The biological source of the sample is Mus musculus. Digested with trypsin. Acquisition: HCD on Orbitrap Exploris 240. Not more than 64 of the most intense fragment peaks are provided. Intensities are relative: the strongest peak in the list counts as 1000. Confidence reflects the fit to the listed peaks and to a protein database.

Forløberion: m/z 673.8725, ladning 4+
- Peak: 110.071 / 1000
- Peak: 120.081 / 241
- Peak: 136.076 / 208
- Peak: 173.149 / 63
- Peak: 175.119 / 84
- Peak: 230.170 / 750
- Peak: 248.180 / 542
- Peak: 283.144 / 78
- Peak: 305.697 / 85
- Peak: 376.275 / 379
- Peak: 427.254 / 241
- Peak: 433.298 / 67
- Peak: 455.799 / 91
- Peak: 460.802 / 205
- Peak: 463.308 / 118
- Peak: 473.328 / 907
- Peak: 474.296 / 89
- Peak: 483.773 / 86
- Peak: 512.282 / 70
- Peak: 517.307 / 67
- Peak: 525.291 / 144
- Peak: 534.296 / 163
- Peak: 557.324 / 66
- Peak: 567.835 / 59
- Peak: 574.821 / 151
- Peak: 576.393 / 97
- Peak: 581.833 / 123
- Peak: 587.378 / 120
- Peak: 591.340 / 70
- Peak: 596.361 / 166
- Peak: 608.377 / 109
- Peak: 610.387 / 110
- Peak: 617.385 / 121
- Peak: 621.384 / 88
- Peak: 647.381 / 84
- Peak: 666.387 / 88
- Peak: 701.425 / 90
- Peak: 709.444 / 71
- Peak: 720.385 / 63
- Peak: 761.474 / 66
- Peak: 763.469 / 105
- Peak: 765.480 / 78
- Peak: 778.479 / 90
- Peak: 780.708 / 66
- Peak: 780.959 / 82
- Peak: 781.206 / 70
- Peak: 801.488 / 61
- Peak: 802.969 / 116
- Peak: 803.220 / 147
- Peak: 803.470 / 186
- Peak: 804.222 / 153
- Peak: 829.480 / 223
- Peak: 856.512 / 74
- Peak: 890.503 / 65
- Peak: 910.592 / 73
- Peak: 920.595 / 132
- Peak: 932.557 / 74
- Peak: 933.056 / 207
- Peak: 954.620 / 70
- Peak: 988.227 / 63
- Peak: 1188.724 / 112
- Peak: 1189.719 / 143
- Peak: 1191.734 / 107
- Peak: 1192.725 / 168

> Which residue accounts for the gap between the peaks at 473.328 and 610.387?
Subtraction gives 137.059, which matches the residue mass of histidine (H) (137.059).

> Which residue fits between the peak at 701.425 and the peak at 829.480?
gap=128.055; residue=glutamine (Q); residue mass=128.059

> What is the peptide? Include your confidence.
(+229.16)-MLINQHTLIFDGSTNPAHPK(+229.16)
Match probability: 0.99

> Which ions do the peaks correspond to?
imm(H) 110.071 | imm(F) 120.081 | intact tag 230.170 | y3++ 305.697 | y1+ 376.275 | y2+ 473.328 | b2+ 474.296 | b6++ 483.773 | b7-H2O++ 525.291 | b7++ 534.296 | b8-H2O++ 581.833 | b3+ 587.378 | y3+ 610.387 | b9++ 647.381 | b4+ 701.425 | y5+ 778.479 | a5+ 801.488 | b5+ 829.480

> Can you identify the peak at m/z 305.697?
That peak, m/z 305.697, is y3++: the last 3 residues (HPK), charge 2+.

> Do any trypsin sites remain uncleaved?
Count: 0.

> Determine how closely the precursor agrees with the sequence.
theoretical_mz=673.8716; error=+1.4 ppm.